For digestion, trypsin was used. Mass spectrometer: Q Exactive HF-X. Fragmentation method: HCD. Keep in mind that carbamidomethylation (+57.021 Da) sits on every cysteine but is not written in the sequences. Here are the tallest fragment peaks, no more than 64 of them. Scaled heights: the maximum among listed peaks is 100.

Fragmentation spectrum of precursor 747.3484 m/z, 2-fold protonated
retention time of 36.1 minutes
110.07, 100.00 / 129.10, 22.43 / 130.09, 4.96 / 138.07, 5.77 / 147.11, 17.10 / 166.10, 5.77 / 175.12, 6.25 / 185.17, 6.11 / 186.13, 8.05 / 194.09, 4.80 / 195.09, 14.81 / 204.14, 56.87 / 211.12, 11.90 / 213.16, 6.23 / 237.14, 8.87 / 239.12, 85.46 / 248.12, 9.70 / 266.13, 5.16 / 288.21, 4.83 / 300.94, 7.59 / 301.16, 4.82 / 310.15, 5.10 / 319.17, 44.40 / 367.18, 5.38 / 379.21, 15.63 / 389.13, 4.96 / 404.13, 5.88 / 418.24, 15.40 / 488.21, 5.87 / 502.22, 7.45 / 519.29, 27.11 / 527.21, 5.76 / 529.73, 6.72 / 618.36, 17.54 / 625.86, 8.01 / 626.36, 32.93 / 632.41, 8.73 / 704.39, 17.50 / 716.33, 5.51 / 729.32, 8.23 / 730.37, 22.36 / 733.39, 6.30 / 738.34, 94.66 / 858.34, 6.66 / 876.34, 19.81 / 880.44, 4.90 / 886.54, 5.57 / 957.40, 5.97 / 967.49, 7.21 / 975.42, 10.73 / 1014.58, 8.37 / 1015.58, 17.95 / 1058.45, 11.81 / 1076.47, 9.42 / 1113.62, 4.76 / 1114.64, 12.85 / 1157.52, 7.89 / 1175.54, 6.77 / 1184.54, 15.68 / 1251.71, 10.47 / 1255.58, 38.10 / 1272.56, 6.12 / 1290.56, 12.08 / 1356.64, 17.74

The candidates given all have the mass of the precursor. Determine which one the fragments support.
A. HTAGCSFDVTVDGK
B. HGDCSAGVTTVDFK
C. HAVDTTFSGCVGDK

Best fit: A

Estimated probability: 99%
Peaks accounted for: 110.07 is immonium H, 738.34 is p-H2O²⁺, 239.12 is b(2), 204.14 is y(2), 319.17 is y(3), 1255.58 is y(12), 519.29 is y(5), 129.10 is y(1)-H2O, 876.34 is b(8), 1356.64 is y(13), 618.36 is y(6), 147.11 is y(1), 1184.54 is y(11), 418.24 is y(4), 1290.56 is b(12), 211.12 is a(2), 1058.45 is b(10)-H2O, 975.42 is b(9), 1076.47 is b(10), 186.13 is y(2)-H2O, 1157.52 is b(11)-H2O, 967.49 is y(9), 1175.54 is b(11), 529.73 is b(10)-H2O²⁺, 858.34 is b(8)-H2O, 733.39 is y(7), 1272.56 is b(12)-H2O, 957.40 is b(9)-H2O, 488.21 is b(9)²⁺, 527.21 is b(5), 367.18 is b(4), 310.15 is b(3), 130.09 is y(1)-NH3, 880.44 is y(8), 301.16 is y(3)-H2O